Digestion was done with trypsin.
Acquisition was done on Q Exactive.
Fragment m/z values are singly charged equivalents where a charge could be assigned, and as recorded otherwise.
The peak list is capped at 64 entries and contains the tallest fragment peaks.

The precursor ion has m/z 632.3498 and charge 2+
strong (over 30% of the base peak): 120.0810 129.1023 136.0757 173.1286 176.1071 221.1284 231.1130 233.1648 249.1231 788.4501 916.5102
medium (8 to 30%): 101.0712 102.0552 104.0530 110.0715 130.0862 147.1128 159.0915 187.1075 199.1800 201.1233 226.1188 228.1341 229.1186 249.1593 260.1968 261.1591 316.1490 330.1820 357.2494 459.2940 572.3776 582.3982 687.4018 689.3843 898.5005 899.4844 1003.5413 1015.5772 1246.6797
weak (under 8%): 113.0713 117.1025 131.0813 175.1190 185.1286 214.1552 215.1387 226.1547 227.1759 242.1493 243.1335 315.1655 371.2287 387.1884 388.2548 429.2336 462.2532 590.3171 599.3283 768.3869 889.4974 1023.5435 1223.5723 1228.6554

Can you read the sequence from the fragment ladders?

The uncharged mass of the precursor at m/z 632.3498 (2+) is 1262.685 Da.

Here is the y series, read from the C-terminus and starting from water plus a proton (19.018):
y1 147.1128: +128.0950 = K
y2 260.1968: +113.0840 = L/I
y3 388.2548: +128.0580 = Q
y4 459.2940: +71.0392 = A
y5 572.3776: +113.0836 = L/I
y6 687.4018: +115.0242 = D
y7 788.4501: +101.0483 = T
y8 916.5102: +128.0601 = Q
y9 1015.5772: +99.0670 = V
Taking the last y ion from MH+ leaves 248.12 = a gap consistent with F + T

Putting the steps together: [248.12 Da]VQTDLAQLK. This is not a full sequence. L is written for L/I.

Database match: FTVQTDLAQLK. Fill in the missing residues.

- FT: calculated 248.116, observed 248.12
Whole peptide: calculated 1262.687 Da, measured 1262.685.

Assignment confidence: almost certain
Annotated peaks: 147.1128 y1, 260.1968 y2, 388.2548 y3, 459.2940 y4, 572.3776 y5, 687.4018 y6, 788.4501 y7, 916.5102 y8, 1015.5772 y9, 249.1231 b2, 129.1023 y1-H2O, 130.0862 y1-NH3, 371.2287 y3-NH3, 898.5005 y8-H2O, 899.4844 y8-NH3, 231.1130 b2-H2O, 330.1820 b3-H2O, 221.1284 a2, 173.1286 int TV-CO, 185.1286 int LA, 201.1233 int TV, 214.1552 int QL-CO, 228.1341 int VQ, 229.1186 int DL, 242.1493 int QL, 101.0712 imm. Q, 120.0810 imm. F